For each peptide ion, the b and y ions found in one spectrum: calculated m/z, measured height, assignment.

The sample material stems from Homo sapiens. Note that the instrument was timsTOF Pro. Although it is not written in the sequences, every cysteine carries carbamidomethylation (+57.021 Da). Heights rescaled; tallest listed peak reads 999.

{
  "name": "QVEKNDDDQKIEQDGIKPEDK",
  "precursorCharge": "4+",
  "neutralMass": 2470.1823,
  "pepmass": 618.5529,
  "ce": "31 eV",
  "peak_list": [[228.134, 500, "b2+"], [243.140, 352, "b4++"], [262.140, 461, "y2+"], [308.669, 570, "y5++"], [391.182, 512, "y3+"], [393.721, 448, "y7++"], [451.235, 288, "y8++"], [485.272, 288, "b4+"], [488.235, 551, "y4+"], [515.264, 410, "y9++"], [579.786, 666, "y10++"], [599.315, 141, "b5+"], [616.330, 999, "y5+"], [636.328, 788, "y11++"], [657.320, 506, "b11++"], [700.375, 628, "y12++"], [714.342, 186, "b6+"], [729.414, 288, "y6+"], [786.436, 474, "y7+"], [829.369, 64, "b7+"], [843.384, 288, "b14++"], [879.431, 282, "y15++"], [901.463, 826, "y8+"], [944.396, 480, "b8+"], [993.966, 83, "y17++"], [1072.454, 205, "b9+"], [1158.564, 224, "y10+"]]
}

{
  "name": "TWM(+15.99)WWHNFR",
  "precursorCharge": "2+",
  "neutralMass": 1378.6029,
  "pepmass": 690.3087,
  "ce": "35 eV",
  "peak_list": [[288.134, 505, "b2+"], [322.187, 324, "y2+"], [435.170, 283, "b3+"], [436.230, 335, "y3+"], [573.289, 999, "y4+"], [621.249, 263, "b4+"], [759.369, 556, "y5+"], [807.328, 216, "b5+"], [945.448, 371, "y6+"], [1092.483, 155, "y7+"], [1278.562, 185, "y8+"]]
}

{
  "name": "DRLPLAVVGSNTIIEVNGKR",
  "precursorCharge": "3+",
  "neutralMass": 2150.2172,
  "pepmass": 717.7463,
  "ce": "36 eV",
  "peak_list": [[272.135, 99, "b2+"], [287.177, 161, "y5++"], [351.698, 181, "y6++"], [360.235, 163, "y3+"], [383.235, 189, "b7++"], [385.219, 224, "b3+"], [408.240, 606, "y7++"], [432.769, 143, "b8++"], [461.279, 235, "b9++"], [464.782, 265, "y8++"], [474.278, 693, "y4+"], [482.272, 178, "b4+"], [504.795, 122, "b10++"], [515.306, 240, "y9++"], [561.817, 122, "b11++"], [572.328, 255, "y10++"], [573.347, 527, "y5+"], [595.356, 201, "b5+"], [612.341, 721, "b12++"], [615.844, 227, "y11++"], [644.354, 181, "y12++"], [666.393, 782, "b6+"], [668.883, 163, "b13++"], [693.889, 115, "y13++"], [702.389, 688, "y6+"], [725.425, 76, "b14++"], [743.423, 155, "y14++"], [765.462, 673, "b7+"], [815.473, 999, "y7+"], [835.483, 51, "y16++"], [864.530, 313, "b8+"], [884.010, 59, "y17++"], [921.552, 204, "b9+"], [928.557, 395, "y8+"], [940.552, 235, "y18++"], [1008.584, 61, "b10+"], [1029.605, 158, "y9+"], [1122.627, 71, "b11+"], [1143.648, 25, "y10+"], [1223.674, 150, "b12+"], [1230.680, 120, "y11+"], [1287.702, 54, "y12+"], [1336.758, 163, "b13+"]]
}

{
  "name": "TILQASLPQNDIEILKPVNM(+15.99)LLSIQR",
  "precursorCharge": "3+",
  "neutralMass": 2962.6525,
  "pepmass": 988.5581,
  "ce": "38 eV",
  "peak_list": [[328.223, 327, "b3+"], [456.282, 715, "b4+"], [503.294, 123, "y4+"], [527.319, 999, "b5+"], [593.834, 544, "y10++"], [614.351, 383, "b6+"], [657.882, 312, "y11++"], [727.435, 421, "b7+"], [824.488, 104, "b8+"], [889.507, 256, "b16++"], [892.029, 346, "y15++"], [987.567, 213, "b18++"], [990.540, 265, "y8+"], [1066.589, 109, "b10+"], [1119.120, 857, "y19++"], [1174.648, 265, "b21++"], [1175.662, 649, "y20++"], [1186.661, 260, "y10+"], [1219.178, 436, "y21++"], [1254.696, 635, "y22++"], [1314.756, 166, "y11+"], [1318.726, 175, "y23++"], [1375.268, 279, "y24++"]]
}

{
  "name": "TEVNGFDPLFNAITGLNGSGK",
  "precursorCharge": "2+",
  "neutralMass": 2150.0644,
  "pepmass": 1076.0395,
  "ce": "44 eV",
  "peak_list": [[231.098, 841, "b2+"], [330.166, 643, "b3+"], [444.209, 277, "b4+"], [462.231, 425, "y5+"], [501.230, 99, "b5+"], [575.315, 297, "y6+"], [632.336, 979, "y7+"], [648.299, 415, "b6+"], [733.384, 999, "y8+"], [763.326, 761, "b7+"], [846.468, 663, "y9+"], [917.505, 623, "y10+"], [973.463, 109, "b9+"], [1031.548, 366, "y11+"], [1120.531, 356, "b10+"], [1178.616, 109, "y12+"], [1305.611, 119, "b12+"], [1388.753, 415, "y14+"], [1418.695, 752, "b13+"], [1503.780, 119, "y15+"], [1689.848, 356, "b16+"]]
}

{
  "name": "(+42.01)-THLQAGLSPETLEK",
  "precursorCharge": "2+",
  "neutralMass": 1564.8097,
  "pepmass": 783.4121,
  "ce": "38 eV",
  "peak_list": [[276.155, 704, "y2+"], [281.124, 553, "b2+"], [389.239, 313, "y3+"], [394.208, 778, "b3+"], [490.287, 281, "y4+"], [522.267, 999, "b4+"], [593.304, 898, "b5+"], [619.330, 138, "y5+"], [650.326, 797, "b6+"], [716.383, 543, "y6+"], [763.410, 663, "b7+"], [803.415, 230, "y7+"], [850.442, 497, "b8+"], [916.499, 378, "y8+"], [947.495, 106, "b9+"], [973.520, 249, "y9+"], [1044.557, 424, "y10+"], [1172.616, 290, "y11+"], [1177.585, 180, "b11+"], [1285.700, 51, "y12+"], [1290.669, 239, "b12+"]]
}

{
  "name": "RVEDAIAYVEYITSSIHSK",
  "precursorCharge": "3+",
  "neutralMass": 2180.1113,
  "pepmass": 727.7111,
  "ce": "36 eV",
  "peak_list": [[234.145, 177, "y2+"], [371.204, 466, "y3+"], [378.206, 313, "b7++"], [380.203, 271, "y7++"], [385.219, 61, "b3+"], [436.745, 182, "y8++"], [459.738, 393, "b8++"], [484.288, 189, "y4+"], [500.246, 267, "b4+"], [509.272, 289, "b9++"], [518.277, 204, "y9++"], [571.283, 412, "b5+"], [571.320, 175, "y5+"], [573.793, 233, "b10++"], [582.798, 330, "y10++"], [632.333, 189, "y11++"], [655.325, 153, "b11++"], [658.352, 293, "y6+"], [684.367, 230, "b6+"], [711.867, 99, "b12++"], [713.864, 148, "y12++"], [755.405, 999, "b7+"], [759.400, 800, "y7+"], [762.391, 104, "b13++"], [872.484, 592, "y8+"], [918.468, 242, "b8+"], [974.494, 27, "b17++"], [1017.536, 131, "b9+"], [1035.547, 184, "y9+"], [1146.579, 250, "b10+"], [1164.589, 143, "y10+"], [1263.658, 61, "y11+"], [1309.642, 70, "b11+"]]
}

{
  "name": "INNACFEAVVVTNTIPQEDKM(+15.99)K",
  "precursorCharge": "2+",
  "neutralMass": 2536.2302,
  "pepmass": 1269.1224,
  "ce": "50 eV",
  "peak_list": [[294.148, 999, "y2+"], [413.214, 322, "b4+"], [422.243, 422, "y3+"], [537.270, 533, "y4+"], [573.245, 588, "b5+"], [666.313, 555, "y5+"], [720.313, 766, "b6+"], [849.356, 877, "b7+"], [891.424, 577, "y7+"], [920.393, 133, "b8+"], [1019.461, 466, "b9+"], [1105.556, 278, "y9+"], [1118.530, 189, "b10+"], [1217.598, 133, "b11+"], [1419.715, 133, "y12+"], [1518.783, 133, "y13+"], [1617.852, 666, "y14+"]]
}

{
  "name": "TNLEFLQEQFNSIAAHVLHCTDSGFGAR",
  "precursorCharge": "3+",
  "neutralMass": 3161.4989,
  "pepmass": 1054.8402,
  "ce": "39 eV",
  "peak_list": [[329.182, 554, "b3+"], [458.225, 999, "b4+"], [554.235, 436, "y10++"], [594.299, 254, "y6+"], [605.293, 608, "b5+"], [718.377, 990, "b6+"], [728.841, 554, "y13++"], [764.360, 327, "y14++"], [799.878, 908, "y15++"], [846.436, 200, "b7+"], [856.420, 899, "y16++"], [899.936, 345, "y17++"], [956.958, 490, "y18++"], [975.478, 509, "b8+"], [1030.492, 663, "y19++"], [1094.521, 527, "y20++"], [1103.537, 481, "b9+"], [1159.043, 718, "y21++"], [1223.072, 763, "y22++"], [1250.605, 91, "b10+"], [1279.614, 844, "y23++"]]
}

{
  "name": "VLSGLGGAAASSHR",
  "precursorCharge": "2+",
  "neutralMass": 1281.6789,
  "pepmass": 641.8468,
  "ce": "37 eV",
  "peak_list": [[213.160, 580, "b2+"], [300.192, 309, "b3+"], [312.178, 276, "y2+"], [357.213, 885, "b4+"], [399.210, 281, "y3+"], [470.297, 114, "b5+"], [486.242, 357, "y4+"], [557.279, 361, "y5+"], [628.316, 538, "y6+"], [655.377, 57, "b8+"], [699.353, 119, "y7+"], [726.414, 157, "b9+"], [756.375, 552, "y8+"], [813.396, 999, "y9+"], [926.480, 233, "y10+"], [983.502, 266, "y11+"], [1070.534, 319, "y12+"]]
}

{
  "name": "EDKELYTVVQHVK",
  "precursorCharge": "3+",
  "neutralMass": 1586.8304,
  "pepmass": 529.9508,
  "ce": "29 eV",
  "peak_list": [[246.181, 240, "y2+"], [305.687, 244, "y5++"], [383.240, 272, "y3+"], [405.745, 256, "y7++"], [440.208, 276, "b7++"], [487.277, 348, "y8++"], [502.214, 220, "b4+"], [511.299, 208, "y4+"], [608.340, 152, "y10++"], [610.367, 999, "y5+"], [615.298, 336, "b5+"], [709.436, 372, "y6+"], [729.901, 340, "y12++"], [778.362, 180, "b6+"], [810.483, 456, "y7+"], [879.409, 96, "b7+"], [973.547, 44, "y8+"], [978.478, 232, "b8+"]]
}

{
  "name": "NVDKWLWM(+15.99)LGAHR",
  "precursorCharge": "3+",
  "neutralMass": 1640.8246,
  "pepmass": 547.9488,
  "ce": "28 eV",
  "peak_list": [[383.215, 367, "y3+"], [440.236, 632, "y4+"], [553.320, 529, "y5+"], [657.350, 999, "y10++"], [700.356, 705, "y6+"], [756.404, 147, "b6+"], [886.435, 176, "y7+"]]
}